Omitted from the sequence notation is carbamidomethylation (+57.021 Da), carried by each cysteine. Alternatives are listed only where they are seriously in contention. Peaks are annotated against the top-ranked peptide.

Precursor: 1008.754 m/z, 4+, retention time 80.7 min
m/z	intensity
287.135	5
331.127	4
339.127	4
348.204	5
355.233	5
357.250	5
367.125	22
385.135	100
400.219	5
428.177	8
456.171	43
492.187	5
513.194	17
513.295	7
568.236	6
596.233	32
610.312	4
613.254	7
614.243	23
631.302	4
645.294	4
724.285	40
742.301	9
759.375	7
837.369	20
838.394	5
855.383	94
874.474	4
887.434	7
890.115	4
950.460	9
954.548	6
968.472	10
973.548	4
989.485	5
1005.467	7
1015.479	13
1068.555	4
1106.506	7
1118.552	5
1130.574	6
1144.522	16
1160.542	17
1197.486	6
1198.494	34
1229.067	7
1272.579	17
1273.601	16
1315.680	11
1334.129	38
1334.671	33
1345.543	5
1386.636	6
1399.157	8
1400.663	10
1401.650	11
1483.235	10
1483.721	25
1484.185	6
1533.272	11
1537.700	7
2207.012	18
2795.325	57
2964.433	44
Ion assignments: {"759.38": "y_6", "887.43": "y_7 +Q", "1015.48": "y_8 +Q", "1144.52": "y_9 +E", "1272.58": "y_10 +Q", "1400.66": "y_11 +Q", "1537.70": "y_12 +H", "2207.01": "y_18", "1160.54": "y_19^2 +L", "1229.07": "y_20^2 +H", "1334.13": "y_22^2 +PL", "2795.33": "y_24 +GA", "1483.24": "y_26^2 +GL", "385.14": "b_4", "456.17": "b_5 +A", "513.19": "b_6 +G", "614.24": "b_7 +T", "742.30": "b_8 +Q", "855.38": "b_9 +L", "968.47": "b_10 +L", "367.13": "b_4-18", "596.23": "b_7-18", "724.29": "b_8-18", "837.37": "b_9-18", "950.46": "b_10-18", "428.18": "a_5", "287.14": "internal-GTQ", "331.13": "internal-SDAG", "348.20": "internal-PLH", "355.23": "internal-QLL", "400.22": "internal-GTQL"}
Best candidate: [Gln->pyro-Glu]-QASDAGTQLLVGLGAPLHLDVAQQQHQQEQQQQQEAR - secure
Modified residues: cyclisation to pyroglutamate on the N-terminus | Molecular formula: C169H271N55O60 | Calculated mass: 4030.9845 Da | Explained intensity: 68% | Source protein: GH18 domain-containing protein (SMACR_12618, A0A8S8ZSP3) | Organism: Sordaria macrospora

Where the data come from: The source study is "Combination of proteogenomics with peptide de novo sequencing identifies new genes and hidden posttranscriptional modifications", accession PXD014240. The sample material stems from Sordaria macrospora. Sample details: strain: R19027 (wild type); genotype: wild type; genome: PRJNA391581; material: mycelium; time: 7 days; medium: BMM liquid medium; method: trypsin digestion, pH 8. Proteins were subjected to digestion with trypsin.